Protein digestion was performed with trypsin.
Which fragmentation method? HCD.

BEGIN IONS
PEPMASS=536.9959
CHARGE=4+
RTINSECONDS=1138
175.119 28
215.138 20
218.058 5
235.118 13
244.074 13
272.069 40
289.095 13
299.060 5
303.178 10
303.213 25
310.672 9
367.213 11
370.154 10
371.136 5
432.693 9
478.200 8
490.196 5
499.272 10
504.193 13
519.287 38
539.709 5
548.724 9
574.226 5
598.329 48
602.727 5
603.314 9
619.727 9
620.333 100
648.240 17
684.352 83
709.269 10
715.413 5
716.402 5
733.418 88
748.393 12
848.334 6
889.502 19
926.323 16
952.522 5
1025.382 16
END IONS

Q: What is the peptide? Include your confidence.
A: QC(cam)VPHDQC(cam)AC(cam)GVLTSEKR
ID confidence: 99%

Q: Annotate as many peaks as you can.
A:
  175.119 y1
  215.138 int(LT)
  218.058 int(C(cam)G)
  235.118 int(PH)
  272.069 b2-NH3
  289.095 b2
  303.213 y2
  310.672 y5++
  367.213 y6++
  370.154 b3-H2O
  371.136 b3-NH3
  478.200 int(PHDQ)
  504.193 b8-H2O++
  519.287 y4
  539.709 b9-H2O++
  548.724 b9++
  603.314 y5-NH3
  619.727 b10-H2O++
  620.333 y5
  648.240 b11-H2O++
  709.269 int(PHDQC(cam)A)
  715.413 y6-H2O
  733.418 y6
  848.334 b7-NH3
  889.502 y8
  1025.382 b8